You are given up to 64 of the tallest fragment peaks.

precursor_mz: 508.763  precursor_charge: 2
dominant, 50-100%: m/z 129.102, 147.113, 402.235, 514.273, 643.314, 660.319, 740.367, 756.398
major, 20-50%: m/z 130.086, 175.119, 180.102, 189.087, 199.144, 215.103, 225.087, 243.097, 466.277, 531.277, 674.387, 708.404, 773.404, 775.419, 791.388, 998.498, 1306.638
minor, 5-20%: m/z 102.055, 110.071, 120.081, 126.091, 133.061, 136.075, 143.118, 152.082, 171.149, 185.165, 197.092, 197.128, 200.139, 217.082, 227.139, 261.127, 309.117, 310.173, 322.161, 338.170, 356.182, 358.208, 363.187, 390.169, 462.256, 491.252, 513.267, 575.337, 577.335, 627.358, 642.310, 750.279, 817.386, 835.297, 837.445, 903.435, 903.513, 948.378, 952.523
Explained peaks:
y1 +R	175.119
y4 +PNQ	514.273
y5 +L	627.358
y6 +E	756.398
y7 +M[Oxidation]	903.435
b2 +LM[Oxidation]	261.127
b3 +E	390.169
b2-CH4SO	197.128
imm(E)	102.055
Interpretation: LM[Oxidation]ELPNQR (85%)
Modified residues: oxidation on M2; Chemical formula: C42H73N13O14S; Explained intensity: 17%; Backbone bonds with an ion: 5 of 7; Neutral mass: 1015.511 Da; Order not shown by the fragments: P5-Q7

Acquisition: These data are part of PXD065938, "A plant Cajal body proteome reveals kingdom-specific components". The specimen is from Nicotiana benthamiana. Formaldehyde-fixed leaves; FANS then FAPS of CoilinA-GFP particles, ultracentrifugation; or TurboID biotin labelling with streptavidin enrichment. SDS-PAGE in-gel digestion, C18 StageTips; nanoLC-MS/MS on Exploris 480 (top20 HCD) or Q Exactive HF (top7). Experimental condition: material: leaf nuclear fractions and isolated Cajal bodies; extract: fluorescence-activated sorted nuclei and particles, crosslink reversed; method: label-free, Orbitrap Exploris 480, top20 HCD; pooled peak list. Digestion was done with trypsin. The peak lists were processed by MaxQuant, which moves fragments of known charge to their 1+ m/z.